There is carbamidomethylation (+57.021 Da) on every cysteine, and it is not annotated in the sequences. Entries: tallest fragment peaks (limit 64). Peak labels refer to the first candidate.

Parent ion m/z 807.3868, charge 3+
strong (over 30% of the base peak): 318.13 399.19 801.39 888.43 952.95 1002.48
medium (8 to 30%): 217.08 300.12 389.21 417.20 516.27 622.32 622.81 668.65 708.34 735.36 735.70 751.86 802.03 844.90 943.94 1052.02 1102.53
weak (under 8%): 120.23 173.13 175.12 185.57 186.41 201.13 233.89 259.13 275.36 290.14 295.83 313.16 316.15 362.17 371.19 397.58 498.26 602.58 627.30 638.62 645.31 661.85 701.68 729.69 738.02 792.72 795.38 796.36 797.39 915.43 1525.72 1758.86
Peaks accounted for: y(11)^2+ (622.32), y(13)^2+ (708.34), y(14)^2+ (751.86), y(15)^2+ (801.39), y(16)^2+ (844.90), y(17)^2+ (888.43), y(18)^2+ (952.95), y(19)^2+ (1002.48), y(20)^2+ (1052.02), y(20)^3+ (701.68), y(21)^2+ (1102.53), y(21)^3+ (735.36), b(2) (217.08), b(3) (318.13), b(4) (417.20), b(5) (516.27), b(6) (645.31), y(18)-18^2+ (943.94), b(3)-18 (300.12), b(4)-18 (399.19), b(5)-18 (498.26), b(6)-18 (627.30), a(3) (290.14), a(4) (389.21), internal-TV-28 (173.13), internal-TV (201.13), internal-DTV (316.15), y(21)^3+ iso1 (735.70)
Candidates:
  TDTVVESSVSGDHSGTLRRSQSD - 90%
PTMs: none
Precursor error: +7.2 ppm
Share of listed intensity explained: 83%
Backbone bonds with an ion: 10 of 22
Protein match: Rho guanine nucleotide exchange factor 38 (ARHGEF38, Q9NXL2)
Location: 34-56
Organism: Homo sapiens
Order taken from the database: T1-D2, G11-D12, H13-D23

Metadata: The material is from Homo sapiens. Fragmented using HCD.